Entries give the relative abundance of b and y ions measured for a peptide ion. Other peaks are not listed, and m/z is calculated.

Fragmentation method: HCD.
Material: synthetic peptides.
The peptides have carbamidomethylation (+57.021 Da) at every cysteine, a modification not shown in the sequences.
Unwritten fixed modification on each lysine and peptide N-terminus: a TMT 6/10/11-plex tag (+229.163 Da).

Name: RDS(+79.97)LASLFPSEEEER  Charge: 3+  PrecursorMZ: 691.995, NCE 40
175.119 : 51 (y1)
193.639 : 3 (b1++)
251.153 : 35 (b2++)
304.162 : 43 (y2)
334.652 : 32 (b3++)
386.271 : 5 (b1)
391.194 : 4 (b4++)
426.713 : 33 (b5++)
433.204 : 16 (y3)
438.191 : 24 (y7++)
470.229 : 11 (b6++)
501.298 : 12 (b2)
511.725 : 2 (y8++)
526.771 : 2 (b7++)
562.247 : 18 (y4)
600.305 : 1 (b8++)
691.289 : 10 (y5)
778.321 : 40 (y6)
852.418 : 2 (b5)
875.374 : 100 (y7)
1022.443 : 20 (y8)
1135.527 : 7 (y9)
1222.559 : 12 (y10)
1293.596 : 4 (y11)
1406.680 : 2 (y12)

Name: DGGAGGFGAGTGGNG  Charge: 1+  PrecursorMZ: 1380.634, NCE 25
459.240 : 12 (b3)
530.277 : 35 (b4)
533.231 : 11 (y7)
587.299 : 29 (b5)
590.253 : 17 (y8)
644.320 : 30 (b6)
791.389 : 81 (b7)
848.410 : 40 (b8)
919.447 : 100 (b9)
976.469 : 43 (b10)
1036.444 : 46 (y14)
1077.516 : 55 (b11)
1134.538 : 27 (b12)
1191.559 : 24 (b13)
1305.602 : 34 (b14)

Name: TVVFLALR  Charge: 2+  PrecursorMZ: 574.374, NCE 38
175.119 : 100 (y1)
288.203 : 6 (y2)
331.218 : 29 (b1)
359.240 : 6 (y3)
430.286 : 28 (b2)
472.324 : 6 (y4)
529.355 : 44 (b3)
619.393 : 12 (y5)
676.423 : 74 (b4)
718.461 : 17 (y6)
789.507 : 46 (b5)
817.529 : 22 (y7)
860.544 : 50 (b6)
973.628 : 9 (b7)

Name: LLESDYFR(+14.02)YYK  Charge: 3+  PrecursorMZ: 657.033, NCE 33
343.254 : 12 (b1)
351.705 : 1 (y3++)
376.276 : 9 (y1)
456.338 : 6 (b2)
510.297 : 1 (y5++)
539.339 : 14 (y2)
585.381 : 7 (b3)
591.829 : 100 (y6++)
634.348 : 6 (b8++)
649.343 : 2 (y7++)
672.413 : 2 (b4)
692.859 : 12 (y8++)
702.402 : 23 (y3)
715.880 : 1 (b9++)
757.380 : 5 (y9++)
787.440 : 43 (b5)
797.411 : 2 (b10++)
813.922 : 15 (y10++)
950.503 : 8 (b6)
1097.572 : 4 (b7)

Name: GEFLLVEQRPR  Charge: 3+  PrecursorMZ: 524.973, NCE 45
175.119 : 38 (y1)
214.640 : 2 (y3++)
272.172 : 62 (y2)
278.669 : 50 (y4++)
287.192 : 13 (b1)
343.191 : 4 (y5++)
392.725 : 6 (y6++)
416.234 : 96 (b2)
428.273 : 3 (y3)
449.267 : 5 (y7++)
505.809 : 3 (y8++)
556.331 : 8 (y4)
563.303 : 100 (b3)
579.343 : 5 (y9++)
676.387 : 55 (b4)
685.374 : 7 (y5)
784.442 : 6 (y6)
789.471 : 16 (b5)
888.539 : 2 (b6)
897.526 : 4 (y7)
1010.611 : 1 (y8)
1017.582 : 1 (b7)

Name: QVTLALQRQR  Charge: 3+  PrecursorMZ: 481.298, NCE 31
175.119 : 78 (y1)
230.143 : 5 (y3++)
294.172 : 8 (y4++)
303.178 : 27 (y2)
350.714 : 12 (y5++)
358.229 : 38 (b1)
386.233 : 11 (y6++)
442.775 : 7 (y7++)
457.297 : 54 (b2)
459.279 : 10 (y3)
493.299 : 14 (y8++)
542.833 : 39 (y9++)
558.345 : 96 (b3)
587.337 : 14 (y4)
634.388 : 63 (b9++)
671.429 : 85 (b4)
700.421 : 11 (y5)
742.466 : 100 (b5)
771.458 : 9 (y6)
855.550 : 16 (b6)
884.542 : 3 (y7)
983.609 : 5 (b7)
985.590 : 5 (y8)
1084.659 : 3 (y9)

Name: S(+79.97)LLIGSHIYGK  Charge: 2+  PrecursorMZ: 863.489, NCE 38
376.276 : 28 (y1)
397.169 : 22 (b1)
433.297 : 55 (y2)
509.270 : 4 (b7++)
510.253 : 5 (b2)
552.324 : 6 (y8++)
596.361 : 100 (y3)
623.337 : 27 (b3)
709.445 : 43 (y4)
736.421 : 13 (b4)
846.503 : 26 (y5)
933.536 : 16 (y6)
990.557 : 72 (y7)
1103.641 : 28 (y8)
1216.725 : 7 (y9)
1329.809 : 4 (y10)

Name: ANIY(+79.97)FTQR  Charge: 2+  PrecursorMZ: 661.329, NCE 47
175.119 : 86 (y1)
301.207 : 41 (b1)
303.178 : 22 (y2)
404.225 : 11 (y3)
415.250 : 100 (b2)
528.334 : 80 (b3)
551.294 : 9 (y4)
771.364 : 22 (b4)
794.323 : 3 (y5)
907.407 : 3 (y6)
918.432 : 4 (b5)
1021.450 : 1 (y7)

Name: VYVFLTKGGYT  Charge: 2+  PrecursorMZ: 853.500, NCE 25
329.239 : 76 (b1)
492.302 : 39 (b2)
591.370 : 44 (b3)
655.418 : 55 (b7++)
683.929 : 17 (b8++)
712.439 : 29 (b9++)
738.439 : 27 (b4)
754.430 : 21 (y5)
793.971 : 100 (b10++)
851.523 : 24 (b5)
855.477 : 29 (y6)
952.570 : 12 (b6)
968.561 : 20 (y7)
1115.630 : 28 (y8)
1214.698 : 19 (y9)
1377.762 : 32 (y10)

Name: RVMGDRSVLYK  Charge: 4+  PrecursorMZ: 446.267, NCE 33
193.639 : 10 (b1++)
270.173 : 5 (y2++)
315.515 : 18 (b6+++)
344.525 : 12 (b7+++)
376.276 : 100 (y1)
377.548 : 5 (b8+++)
394.718 : 18 (b5++)
415.243 : 10 (b9+++)
469.597 : 7 (b10+++)
472.768 : 3 (b6++)
497.816 : 14 (y6++)
539.339 : 94 (y2)
555.329 : 5 (y7++)
583.840 : 24 (y8++)
622.361 : 7 (b9++)
649.360 : 12 (y9++)
652.423 : 23 (y3)
698.895 : 8 (y10++)
703.892 : 8 (b10++)
751.492 : 5 (y4)

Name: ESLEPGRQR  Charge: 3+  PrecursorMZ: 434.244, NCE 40
175.119 : 30 (y1)
258.654 : 2 (y4++)
303.178 : 6 (y2)
307.180 : 100 (y5++)
359.213 : 11 (b1)
371.701 : 1 (y6++)
446.245 : 44 (b2)
471.759 : 12 (y8++)
499.777 : 4 (b7++)
516.300 : 2 (y4)
559.329 : 30 (b3)
613.353 : 9 (y5)
688.371 : 23 (b4)

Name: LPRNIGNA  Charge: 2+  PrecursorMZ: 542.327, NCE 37
204.098 : 12 (y2)
261.119 : 5 (y3)
343.254 : 72 (b1)
355.729 : 28 (b4++)
412.271 : 8 (b5++)
440.782 : 14 (b6++)
497.803 : 46 (b7++)
596.408 : 3 (b3)
741.400 : 100 (y7)
880.557 : 4 (b6)

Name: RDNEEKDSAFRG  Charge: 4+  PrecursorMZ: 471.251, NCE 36
193.639 : 9 (b1++)
251.153 : 53 (b2++)
308.174 : 13 (b3++)
372.696 : 16 (b4++)
379.209 : 18 (y3)
380.207 : 4 (y8+++)
410.900 : 5 (b6+++)
423.221 : 6 (y9+++)
437.217 : 14 (b5++)
449.242 : 100 (b7+++)
450.246 : 32 (y4)
478.253 : 26 (b8+++)
501.298 : 8 (b2)
501.932 : 47 (b9+++)
505.285 : 66 (y7++)
537.278 : 87 (y5)
550.954 : 32 (b10+++)
569.806 : 55 (y8++)
634.328 : 13 (y9++)
652.305 : 34 (y6)
673.359 : 5 (b7++)
691.349 : 35 (y10++)
748.863 : 12 (y11++)
752.394 : 5 (b9++)